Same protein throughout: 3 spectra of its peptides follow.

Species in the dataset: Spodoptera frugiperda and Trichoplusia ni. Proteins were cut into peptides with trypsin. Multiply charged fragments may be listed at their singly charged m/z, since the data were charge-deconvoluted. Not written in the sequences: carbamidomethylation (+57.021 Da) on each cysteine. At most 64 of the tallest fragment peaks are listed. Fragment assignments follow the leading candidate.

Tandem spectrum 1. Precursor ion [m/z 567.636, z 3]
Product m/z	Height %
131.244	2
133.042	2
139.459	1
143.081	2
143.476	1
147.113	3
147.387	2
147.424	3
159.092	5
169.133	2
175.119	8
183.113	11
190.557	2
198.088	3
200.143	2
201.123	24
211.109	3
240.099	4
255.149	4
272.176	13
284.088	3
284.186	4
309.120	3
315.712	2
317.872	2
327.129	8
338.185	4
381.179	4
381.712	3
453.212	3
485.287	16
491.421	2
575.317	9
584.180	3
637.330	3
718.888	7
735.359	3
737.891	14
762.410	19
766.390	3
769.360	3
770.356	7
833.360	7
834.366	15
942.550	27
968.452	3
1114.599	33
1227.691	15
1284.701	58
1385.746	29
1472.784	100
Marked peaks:
| m/z | ion |
|---|---|
| 175.119 | y1 +R |
| 942.550 | y7 |
| 1114.599 | y9 +GD |
| 1227.691 | y10 +L |
| 1284.701 | y11 +G |
| 1385.746 | y12 +T |
| 1472.784 | y13 +S |
| 211.109 | b2-H2O |
| 201.123 | a2 |
Match: EVSTGLGDQREQLIR, probability 0.99

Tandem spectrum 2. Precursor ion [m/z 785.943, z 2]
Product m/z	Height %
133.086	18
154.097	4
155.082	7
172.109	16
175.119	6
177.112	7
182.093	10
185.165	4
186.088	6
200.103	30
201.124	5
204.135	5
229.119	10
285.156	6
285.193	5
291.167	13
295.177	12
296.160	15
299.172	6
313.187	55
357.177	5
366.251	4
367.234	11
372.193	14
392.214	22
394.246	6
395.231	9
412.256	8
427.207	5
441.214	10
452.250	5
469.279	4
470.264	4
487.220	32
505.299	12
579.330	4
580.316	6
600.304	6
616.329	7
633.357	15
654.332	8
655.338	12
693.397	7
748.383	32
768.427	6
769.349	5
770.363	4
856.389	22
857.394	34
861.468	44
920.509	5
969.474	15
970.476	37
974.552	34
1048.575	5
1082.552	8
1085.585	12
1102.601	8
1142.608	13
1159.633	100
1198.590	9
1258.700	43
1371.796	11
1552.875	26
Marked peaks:
| m/z | ion |
|---|---|
| 204.135 | y2 +GK |
| 291.167 | y3 +S |
| 392.214 | y4 +T |
| 505.299 | y5 +L |
| 633.357 | y6 +Q |
| 748.383 | y7 +D |
| 861.468 | y8 +I |
| 974.552 | y9 +I |
| 1159.633 | y11 +GQ |
| 580.316 | y11^2 |
| 1258.700 | y12 +V |
| 1371.796 | y13 +L |
| 200.103 | b2 +QA |
| 313.187 | b3 +L |
| 412.256 | b4 +V |
| 469.279 | b5 +G |
| 616.329 | y6-NH3 |
| 1085.585 | y10-NH3 |
| 1142.608 | y11-NH3 |
| 182.093 | b2-H2O |
| 295.177 | b3-H2O |
| 296.160 | b3-NH3 |
| 394.246 | b4-H2O |
| 395.231 | b4-NH3 |
| 452.250 | b5-NH3 |
| 579.330 | b6-H2O |
| 693.397 | b7-NH3 |
| 1048.575 | b10-H2O |
| 172.109 | a2 |
| 285.193 | a3 |
| 186.088 | GQ internal |
| 201.124 | ID-CO internal |
| 229.119 | ID internal |
| 285.156 | VGQ internal |
| 299.172 | GQI internal |
| 357.177 | IDQ internal |
| 470.264 | QIID internal |
Match: QALVGQIIDQLTSGK, probability 0.99

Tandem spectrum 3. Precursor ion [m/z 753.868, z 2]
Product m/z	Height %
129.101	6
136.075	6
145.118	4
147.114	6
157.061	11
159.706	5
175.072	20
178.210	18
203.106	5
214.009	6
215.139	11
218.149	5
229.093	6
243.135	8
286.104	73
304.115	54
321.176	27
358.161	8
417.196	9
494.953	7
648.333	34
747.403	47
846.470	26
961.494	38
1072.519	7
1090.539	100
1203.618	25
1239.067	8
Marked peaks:
| m/z | ion |
|---|---|
| 147.114 | y1 +K |
| 321.176 | y3 +SS |
| 648.333 | y6 +NNV |
| 747.403 | y7 +V |
| 846.470 | y8 +V |
| 961.494 | y9 +D |
| 1090.539 | y10 +E |
| 1203.618 | y11 +I |
| 175.072 | b2 +SS |
| 304.115 | b3 +E |
| 417.196 | b4 +I |
| 129.101 | y1-H2O |
| 1072.519 | y10-H2O |
| 157.061 | b2-H2O |
| 286.104 | b3-H2O |
| 215.139 | EI-CO internal |
| 229.093 | NN internal |
| 243.135 | EI internal |
| 358.161 | IED internal |
Match: SSEIEDVVNNVSSK, probability 0.99

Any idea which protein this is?
Proteasome-associated protein ECM29 homolog (LOC113495072, A0A7E5VME0, Trichoplusia ni).